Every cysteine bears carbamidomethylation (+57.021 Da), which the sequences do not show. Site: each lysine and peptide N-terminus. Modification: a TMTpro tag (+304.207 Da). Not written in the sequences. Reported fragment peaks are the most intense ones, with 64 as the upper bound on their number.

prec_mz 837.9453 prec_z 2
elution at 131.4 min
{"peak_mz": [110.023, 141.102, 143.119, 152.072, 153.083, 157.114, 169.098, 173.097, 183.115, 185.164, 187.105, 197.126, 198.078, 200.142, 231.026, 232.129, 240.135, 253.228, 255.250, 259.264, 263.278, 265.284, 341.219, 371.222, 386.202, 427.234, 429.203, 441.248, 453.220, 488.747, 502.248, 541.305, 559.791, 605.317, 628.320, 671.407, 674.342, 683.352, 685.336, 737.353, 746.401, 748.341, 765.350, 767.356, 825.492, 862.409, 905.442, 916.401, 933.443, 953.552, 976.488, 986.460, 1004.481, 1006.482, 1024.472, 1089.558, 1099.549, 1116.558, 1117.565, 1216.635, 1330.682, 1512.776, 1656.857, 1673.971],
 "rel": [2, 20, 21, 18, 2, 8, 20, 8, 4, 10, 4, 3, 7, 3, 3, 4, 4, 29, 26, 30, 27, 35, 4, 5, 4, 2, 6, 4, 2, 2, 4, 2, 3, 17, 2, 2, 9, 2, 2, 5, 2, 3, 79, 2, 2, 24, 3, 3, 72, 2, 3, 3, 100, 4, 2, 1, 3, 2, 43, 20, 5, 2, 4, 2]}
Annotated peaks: {"232.13": "y_2 +NV", "671.41": "y_7", "605.32": "b_3 +NGE", "765.35": "b_4 +C", "862.41": "b_5 +P", "933.44": "b_6 +A", "1004.48": "b_7 +A", "1117.57": "b_8 +L", "1216.64": "b_9 +V", "1330.68": "b_11 +GG", "541.31": "y_6-17", "916.40": "b_6-17", "986.46": "b_7-18", "1099.55": "b_8-18", "737.35": "a_4", "905.44": "a_6", "976.49": "a_7", "141.10": "int PA-28", "169.10": "int PA", "240.14": "int PAA", "341.22": "int ALVG"}
Likeliest peptide: NGECPAALVGGINV, near certain
Precursor mass error: +1.7 ppm; Matched intensity: 58%; Cleavages seen: 9 of 13; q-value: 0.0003; Cleavage: one end was not made by the enzyme; Residues the ladder does not order: N1-E3, N13-V14

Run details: Source species: Cricetulus griseus. Conditions of this sample: run type: fraction series; strain: CHO-K1 GS; material: cells; extract: tryptic peptides, high pH reversed-phase fraction; fraction: fraction 2. The enzyme used for digestion was trypsin. Instrument of acquisition: timsTOF Pro.